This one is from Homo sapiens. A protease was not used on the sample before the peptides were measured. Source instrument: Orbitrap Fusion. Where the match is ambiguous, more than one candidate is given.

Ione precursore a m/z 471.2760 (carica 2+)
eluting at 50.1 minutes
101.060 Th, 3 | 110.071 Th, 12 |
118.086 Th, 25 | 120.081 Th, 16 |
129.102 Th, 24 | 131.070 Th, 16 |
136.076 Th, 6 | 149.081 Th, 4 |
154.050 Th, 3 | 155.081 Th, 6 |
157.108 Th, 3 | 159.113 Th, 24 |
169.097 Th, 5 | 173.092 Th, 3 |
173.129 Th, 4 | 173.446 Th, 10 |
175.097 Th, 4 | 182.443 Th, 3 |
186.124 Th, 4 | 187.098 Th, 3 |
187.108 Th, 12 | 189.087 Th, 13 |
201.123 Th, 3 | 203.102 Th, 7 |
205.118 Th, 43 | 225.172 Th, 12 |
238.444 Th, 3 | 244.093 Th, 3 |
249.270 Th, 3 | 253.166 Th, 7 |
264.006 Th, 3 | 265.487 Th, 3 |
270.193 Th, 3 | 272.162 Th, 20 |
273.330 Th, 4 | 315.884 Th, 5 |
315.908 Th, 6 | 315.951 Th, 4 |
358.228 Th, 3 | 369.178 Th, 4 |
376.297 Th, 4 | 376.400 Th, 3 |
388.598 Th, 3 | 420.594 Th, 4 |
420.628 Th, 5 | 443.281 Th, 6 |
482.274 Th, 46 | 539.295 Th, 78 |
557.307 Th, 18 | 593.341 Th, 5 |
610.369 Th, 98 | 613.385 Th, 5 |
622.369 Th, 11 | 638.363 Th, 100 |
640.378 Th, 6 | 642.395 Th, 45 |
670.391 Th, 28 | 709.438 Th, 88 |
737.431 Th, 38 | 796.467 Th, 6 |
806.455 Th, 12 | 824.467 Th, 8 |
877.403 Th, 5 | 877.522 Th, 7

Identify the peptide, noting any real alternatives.
RIPDGVVSV
Confidence: 99%

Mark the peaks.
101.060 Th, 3 [unassigned] | 110.071 Th, 12 [unassigned] |
118.086 Th, 25 [y1] | 120.081 Th, 16 [unassigned] |
129.102 Th, 24 [unassigned] | 131.070 Th, 16 [unassigned] |
136.076 Th, 6 [unassigned] | 149.081 Th, 4 [unassigned] |
154.050 Th, 3 [unassigned] | 155.081 Th, 6 [unassigned] |
157.108 Th, 3 [unassigned] | 159.113 Th, 24 [unassigned] |
169.097 Th, 5 [unassigned] | 173.092 Th, 3 [unassigned] |
173.129 Th, 4 [unassigned] | 173.446 Th, 10 [unassigned] |
175.097 Th, 4 [unassigned] | 182.443 Th, 3 [unassigned] |
186.124 Th, 4 [unassigned] | 187.098 Th, 3 [unassigned] |
187.108 Th, 12 [y2-H2O] | 189.087 Th, 13 [unassigned] |
201.123 Th, 3 [unassigned] | 203.102 Th, 7 [unassigned] |
205.118 Th, 43 [y2] | 225.172 Th, 12 [unassigned] |
238.444 Th, 3 [unassigned] | 244.093 Th, 3 [unassigned] |
249.270 Th, 3 [unassigned] | 253.166 Th, 7 [b2-NH3] |
264.006 Th, 3 [unassigned] | 265.487 Th, 3 [unassigned] |
270.193 Th, 3 [b2] | 272.162 Th, 20 [unassigned] |
273.330 Th, 4 [unassigned] | 315.884 Th, 5 [unassigned] |
315.908 Th, 6 [unassigned] | 315.951 Th, 4 [unassigned] |
358.228 Th, 3 [unassigned] | 369.178 Th, 4 [int. PDGV] |
376.297 Th, 4 [unassigned] | 376.400 Th, 3 [unassigned] |
388.598 Th, 3 [unassigned] | 420.594 Th, 4 [unassigned] |
420.628 Th, 5 [unassigned] | 443.281 Th, 6 [unassigned] |
482.274 Th, 46 [b4] | 539.295 Th, 78 [b5] |
557.307 Th, 18 [unassigned] | 593.341 Th, 5 [unassigned] |
610.369 Th, 98 [a6] | 613.385 Th, 5 [unassigned] |
622.369 Th, 11 [unassigned] | 638.363 Th, 100 [b6] |
640.378 Th, 6 [unassigned] | 642.395 Th, 45 [unassigned] |
670.391 Th, 28 [unassigned] | 709.438 Th, 88 [a7] |
737.431 Th, 38 [b7] | 796.467 Th, 6 [a8] |
806.455 Th, 12 [b8-H2O] | 824.467 Th, 8 [b8] |
877.403 Th, 5 [unassigned] | 877.522 Th, 7 [unassigned]

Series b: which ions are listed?
b2, b4, b5, b6, b7 and b8.

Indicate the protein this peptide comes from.
Calsyntenin-1 (CLSTN1, O94985), residues 372 to 380.